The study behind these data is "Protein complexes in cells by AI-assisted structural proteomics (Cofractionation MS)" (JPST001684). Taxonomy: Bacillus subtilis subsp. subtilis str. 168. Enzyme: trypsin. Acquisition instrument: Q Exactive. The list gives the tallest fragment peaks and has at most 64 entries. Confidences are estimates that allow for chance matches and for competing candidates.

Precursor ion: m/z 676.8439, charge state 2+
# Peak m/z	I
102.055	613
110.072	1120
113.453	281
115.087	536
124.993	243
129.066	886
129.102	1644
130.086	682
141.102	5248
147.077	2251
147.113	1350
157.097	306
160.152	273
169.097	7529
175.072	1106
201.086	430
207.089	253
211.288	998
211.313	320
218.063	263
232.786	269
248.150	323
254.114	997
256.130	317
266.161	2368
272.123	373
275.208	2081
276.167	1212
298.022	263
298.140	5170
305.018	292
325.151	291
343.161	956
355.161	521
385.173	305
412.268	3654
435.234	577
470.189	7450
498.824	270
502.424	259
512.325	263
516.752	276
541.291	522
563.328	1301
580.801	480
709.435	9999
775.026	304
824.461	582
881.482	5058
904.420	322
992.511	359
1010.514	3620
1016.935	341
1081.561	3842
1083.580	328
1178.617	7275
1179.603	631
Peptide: SSPAEGDPTVHKK
Conf.: 99%
PTMs: none; Molecular formula: C57H93N17O21; Theoretical neutral mass: 1351.6732 Da; Error: +0.0 ppm; Matched intensity: 85%; Cleavages seen: 9 of 12; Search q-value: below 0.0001; Protein match: 2-oxoglutarate dehydrogenase E1 component (odhA, P23129); Observed mass: 1351.673 Da; Residues whose order the peaks leave open: P8-V10
What each peak is: 147.113 [y1 +K] | 275.208 [y2 +K] | 412.268 [y3 +H] | 709.435 [y6 +PTV] | 824.461 [y7 +D] | 881.482 [y8 +G] | 1081.561 [y10 +AE] | 541.291 [y10(2+)] | 1178.617 [y11 +P] | 175.072 [b2 +SS] | 272.123 [b3 +P] | 343.161 [b4 +A] | 129.102 [y1-H2O] | 130.086 [y1-NH3] | 992.511 [y9-H2O] | 580.801 [y11-H2O(2+)] | 254.114 [b3-H2O] | 325.151 [b4-H2O] | 147.077 [a2] | 141.102 [int PA-CO] | 169.097 [int PA] | 201.086 [int AE] | 256.130 [int SPA] | 266.161 [int HK] | 298.140 [int PAE] | 355.161 [int PAEG] | 385.173 [int SPAE] | 435.234 [int PTVH] | 470.189 [int PAEGD] | 563.328 [int PTVHK] | 102.055 [immonium E] | 110.072 [immonium H]